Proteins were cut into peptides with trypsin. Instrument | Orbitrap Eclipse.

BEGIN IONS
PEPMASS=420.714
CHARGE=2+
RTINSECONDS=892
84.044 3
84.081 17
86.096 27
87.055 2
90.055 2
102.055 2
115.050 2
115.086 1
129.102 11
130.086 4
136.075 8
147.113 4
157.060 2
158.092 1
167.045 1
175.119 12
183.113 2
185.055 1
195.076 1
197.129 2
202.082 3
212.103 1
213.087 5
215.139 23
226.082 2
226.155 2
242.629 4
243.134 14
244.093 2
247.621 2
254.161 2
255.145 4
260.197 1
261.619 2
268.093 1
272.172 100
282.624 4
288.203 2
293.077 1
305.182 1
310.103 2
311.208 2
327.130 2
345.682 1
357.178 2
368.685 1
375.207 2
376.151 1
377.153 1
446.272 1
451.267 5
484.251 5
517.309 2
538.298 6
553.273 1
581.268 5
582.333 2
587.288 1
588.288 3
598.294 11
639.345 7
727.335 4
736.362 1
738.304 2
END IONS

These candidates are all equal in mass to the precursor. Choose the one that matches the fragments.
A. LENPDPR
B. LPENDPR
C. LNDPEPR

Answer: A
Count the b and y ions that match: 8 for A, 3 for B and 3 for C.

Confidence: very high, 99%
Annotation: 175.119: y1, 272.172: y2, 484.251: y4, 242.629: y4++, 598.294: y5, 727.335: y6, 243.134: b2, 357.178: b3, 158.092: y1-NH3, 254.161: y2-H2O, 255.145: y2-NH3, 581.268: y5-NH3, 215.139: a2, 212.103: internal-NP, 213.087: internal-PD, 226.082: internal-EN-H2O, 244.093: internal-EN, 327.130: internal-NPD, 84.044: immonium E-H2O, 86.096: immonium L/I, 87.055: immonium N, 102.055: immonium E